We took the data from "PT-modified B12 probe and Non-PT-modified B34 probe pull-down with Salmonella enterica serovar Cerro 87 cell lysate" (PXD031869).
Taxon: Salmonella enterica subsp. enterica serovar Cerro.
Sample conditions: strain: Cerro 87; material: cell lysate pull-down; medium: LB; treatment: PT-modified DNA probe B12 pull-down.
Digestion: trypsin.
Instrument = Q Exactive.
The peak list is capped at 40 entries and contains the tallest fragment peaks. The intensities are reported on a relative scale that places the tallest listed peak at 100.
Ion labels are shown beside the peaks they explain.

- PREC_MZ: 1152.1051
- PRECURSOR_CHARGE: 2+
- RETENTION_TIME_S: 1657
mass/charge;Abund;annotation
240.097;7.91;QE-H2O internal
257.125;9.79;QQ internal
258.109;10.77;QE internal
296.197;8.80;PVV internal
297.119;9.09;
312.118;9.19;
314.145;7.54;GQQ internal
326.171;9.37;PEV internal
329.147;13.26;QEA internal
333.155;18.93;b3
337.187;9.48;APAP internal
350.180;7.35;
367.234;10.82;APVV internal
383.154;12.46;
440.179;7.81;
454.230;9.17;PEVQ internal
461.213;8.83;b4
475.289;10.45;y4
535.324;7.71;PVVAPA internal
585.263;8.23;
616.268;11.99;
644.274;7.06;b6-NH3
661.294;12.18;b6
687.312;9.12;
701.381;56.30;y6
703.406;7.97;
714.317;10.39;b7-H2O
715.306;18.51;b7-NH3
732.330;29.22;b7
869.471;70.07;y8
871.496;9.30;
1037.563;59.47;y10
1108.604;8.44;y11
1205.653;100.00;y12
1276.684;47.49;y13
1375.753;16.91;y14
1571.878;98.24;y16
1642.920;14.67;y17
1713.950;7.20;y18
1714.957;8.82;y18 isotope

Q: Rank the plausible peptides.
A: FGQQEAAPVVAPAPAPAPEVQTK
Confidence in the match: 99%
Other candidates: -